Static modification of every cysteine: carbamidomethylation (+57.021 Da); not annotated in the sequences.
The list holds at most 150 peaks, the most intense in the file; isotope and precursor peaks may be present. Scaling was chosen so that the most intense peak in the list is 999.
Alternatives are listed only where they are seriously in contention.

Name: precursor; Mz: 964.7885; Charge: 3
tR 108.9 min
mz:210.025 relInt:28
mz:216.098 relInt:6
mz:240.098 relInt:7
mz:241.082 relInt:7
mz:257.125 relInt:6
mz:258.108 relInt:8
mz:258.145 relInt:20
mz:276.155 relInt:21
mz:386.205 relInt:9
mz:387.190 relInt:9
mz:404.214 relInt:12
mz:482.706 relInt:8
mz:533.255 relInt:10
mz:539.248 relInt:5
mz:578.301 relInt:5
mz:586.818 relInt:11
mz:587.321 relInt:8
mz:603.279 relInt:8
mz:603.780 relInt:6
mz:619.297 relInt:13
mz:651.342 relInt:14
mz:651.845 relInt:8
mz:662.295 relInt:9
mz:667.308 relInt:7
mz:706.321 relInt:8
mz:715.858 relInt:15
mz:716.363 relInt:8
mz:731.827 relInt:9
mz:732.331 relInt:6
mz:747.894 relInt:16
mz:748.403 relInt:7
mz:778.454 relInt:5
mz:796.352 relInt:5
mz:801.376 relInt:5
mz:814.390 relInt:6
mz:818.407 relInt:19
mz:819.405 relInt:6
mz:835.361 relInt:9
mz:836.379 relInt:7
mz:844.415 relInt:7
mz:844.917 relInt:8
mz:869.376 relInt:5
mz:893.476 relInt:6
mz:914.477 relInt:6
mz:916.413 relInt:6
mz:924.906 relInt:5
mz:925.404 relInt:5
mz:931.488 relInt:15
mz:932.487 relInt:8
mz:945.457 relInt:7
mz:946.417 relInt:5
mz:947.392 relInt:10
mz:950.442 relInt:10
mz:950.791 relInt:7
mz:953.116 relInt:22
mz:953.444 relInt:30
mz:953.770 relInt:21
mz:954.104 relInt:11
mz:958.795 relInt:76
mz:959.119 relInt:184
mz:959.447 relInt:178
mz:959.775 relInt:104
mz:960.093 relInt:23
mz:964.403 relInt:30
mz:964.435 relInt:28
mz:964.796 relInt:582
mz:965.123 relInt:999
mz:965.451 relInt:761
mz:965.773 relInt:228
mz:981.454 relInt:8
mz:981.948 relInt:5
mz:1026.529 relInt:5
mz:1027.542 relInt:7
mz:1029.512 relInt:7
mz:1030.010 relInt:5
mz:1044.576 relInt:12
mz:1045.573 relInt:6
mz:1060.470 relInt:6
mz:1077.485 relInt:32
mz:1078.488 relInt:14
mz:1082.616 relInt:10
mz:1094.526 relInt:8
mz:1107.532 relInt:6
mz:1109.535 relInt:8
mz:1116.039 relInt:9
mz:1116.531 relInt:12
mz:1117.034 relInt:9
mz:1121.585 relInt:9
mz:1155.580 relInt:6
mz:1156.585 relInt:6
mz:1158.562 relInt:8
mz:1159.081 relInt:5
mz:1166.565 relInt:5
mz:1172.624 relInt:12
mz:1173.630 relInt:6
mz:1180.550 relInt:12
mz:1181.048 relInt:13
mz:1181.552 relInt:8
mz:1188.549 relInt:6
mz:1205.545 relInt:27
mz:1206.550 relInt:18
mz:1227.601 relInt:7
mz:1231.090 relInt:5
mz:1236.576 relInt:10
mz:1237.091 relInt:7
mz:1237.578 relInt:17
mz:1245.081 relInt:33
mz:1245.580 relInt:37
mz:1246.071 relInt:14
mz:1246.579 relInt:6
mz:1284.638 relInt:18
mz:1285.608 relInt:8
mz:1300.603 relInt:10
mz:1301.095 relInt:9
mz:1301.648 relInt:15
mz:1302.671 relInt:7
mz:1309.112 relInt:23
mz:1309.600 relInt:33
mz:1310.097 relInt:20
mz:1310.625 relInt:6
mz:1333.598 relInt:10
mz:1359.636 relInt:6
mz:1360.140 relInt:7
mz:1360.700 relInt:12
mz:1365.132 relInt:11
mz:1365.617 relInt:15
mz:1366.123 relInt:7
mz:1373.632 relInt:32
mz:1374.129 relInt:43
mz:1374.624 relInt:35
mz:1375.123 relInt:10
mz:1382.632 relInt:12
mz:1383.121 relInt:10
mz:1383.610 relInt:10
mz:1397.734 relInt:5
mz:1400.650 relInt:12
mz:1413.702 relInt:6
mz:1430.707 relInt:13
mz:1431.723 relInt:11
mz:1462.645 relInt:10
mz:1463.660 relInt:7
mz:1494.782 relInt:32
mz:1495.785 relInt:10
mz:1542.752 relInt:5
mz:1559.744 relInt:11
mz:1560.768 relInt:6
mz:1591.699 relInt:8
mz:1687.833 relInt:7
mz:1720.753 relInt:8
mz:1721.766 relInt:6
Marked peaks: y2 276.155; y3 404.214; y4 533.255; y5 662.295; y6 818.407; y7 931.488; y8 1044.576; y9 1172.624; y9^2 586.818; y10 1301.648; y10^2 651.342; y11 1430.707; y11^2 715.858; y12 1559.744; y13 1687.833; y13^2 844.415; y16^2 1029.512; y18^2 1158.562; y21^2 1382.632; b5 706.321; b6 835.361; b7^2 482.706; b8 1077.485; b8^2 539.248; b9 1205.545; b9^2 603.279; b10 1333.598; b10^2 667.308; b11 1462.645; b11^2 731.827; b12 1591.699; b12^2 796.352; b13 1720.753; b14^2 924.906; b15^2 981.454; b17^2 1116.039; b18^2 1180.550; b19^2 1245.081; b20^2 1309.112; b21^2 1373.632; y2-18 258.145; y3-18 386.205; y3-17 387.190; y6-17 801.376; y7-17 914.477; y8-17 1027.542; y9-17 1155.580; y9-17^2 578.301; y10-17 1284.638; y11-17 1413.702; y12-17 1542.752; b7-17 947.392; b8-17 1060.470; b17-17^2 1107.532; b19-17^2 1236.576; b20-17^2 1300.603; b21-17^2 1365.132; precursor-18^3 958.795; precursor-17^3 959.119; precursor^3 964.796; QE-18 internal 240.098; QQ internal 257.125; QE internal 258.108; y9^2 13C 587.321; b9^2 13C 603.780; y10^2 13C 651.845; y11^2 13C 716.363; b11^2 13C 732.331; y6 13C 819.405; y13^2 13C 844.917; b14^2 13C 925.404; y7 13C 932.487; precursor-17^3 13C 959.447; precursor-17^3 13C2 959.775; precursor^3 13C 965.123; precursor^3 13C2 965.451; b15^2 13C 981.948; y16^2 13C 1030.010; y8 13C 1045.573; b8 13C 1078.488; b17^2 13C 1116.531; b17^2 13C2 1117.034; y9-17 13C 1156.585; y9 13C 1173.630; b18^2 13C 1181.048; b18^2 13C2 1181.552; b9 13C 1206.550; b19^2 13C 1245.580; b19^2 13C2 1246.071; b19^2 13C3 1246.579; b20-17^2 13C 1301.095; b21^2 13C 1374.129; b21^2 13C2 1374.624; b21^2 13C3 1375.123; y11 13C 1431.723; b11 13C 1463.660; b13 13C 1721.766
Peptide: QYREEEELQQEEEQLLREEQEK
Est. probability: 0.99
Modified residues: none | Formula: C120H190N34O49 | Calculated monoisotopic mass: 2891.3421 Da | Share of listed intensity explained: 82% | Backbone bonds with an ion: 19 of 21 | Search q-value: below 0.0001 | Stretches of unproven order: Y2-E4

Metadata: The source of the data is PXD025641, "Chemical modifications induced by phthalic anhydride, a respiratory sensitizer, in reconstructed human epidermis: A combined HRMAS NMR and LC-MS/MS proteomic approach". Source species: Homo sapiens. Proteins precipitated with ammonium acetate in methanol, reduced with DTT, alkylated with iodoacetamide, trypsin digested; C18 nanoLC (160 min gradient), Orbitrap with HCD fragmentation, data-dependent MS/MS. Experimental condition: material: reconstructed human epidermis. Protease used: trypsin. The data come from Q Exactive HF.